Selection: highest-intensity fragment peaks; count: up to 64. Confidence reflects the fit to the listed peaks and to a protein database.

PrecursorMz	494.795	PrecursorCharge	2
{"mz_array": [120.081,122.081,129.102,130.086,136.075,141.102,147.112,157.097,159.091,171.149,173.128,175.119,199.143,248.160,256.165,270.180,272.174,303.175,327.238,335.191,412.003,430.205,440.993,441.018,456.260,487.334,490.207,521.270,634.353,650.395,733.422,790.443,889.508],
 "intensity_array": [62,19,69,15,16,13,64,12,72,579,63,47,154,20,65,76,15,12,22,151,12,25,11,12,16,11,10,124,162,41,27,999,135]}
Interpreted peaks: 147.112 is y1; 248.160 is y2; 335.191 is y3; 521.270 is y4; 634.353 is y5; 733.422 is y6; 790.443 is y7; 889.508 is y8; 199.143 is b2; 256.165 is b3; 129.102 is y1-18; 130.086 is y1-17; 171.149 is a2; 157.097 is int. VG; 270.180 is int. GVL; 456.260 is int. GVLW; 159.091 is imm. W
Match: VVGVLWSTK (confidence 99%)
Theoretical neutral mass: 987.5753 Da
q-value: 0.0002
Precursor neutral mass: 987.575 Da
Order taken from the database: none

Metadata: The specimen is from Arabidopsis thaliana. Recorded for this sample: strain: Col-0; extract: anti-YFP co-immunoprecipitate. Proteins were proteolysed with trypsin. MS instrument: Q Exactive. These are deconvoluted peaks, so an ion of higher charge, the precursor included, can appear at its 1+ m/z.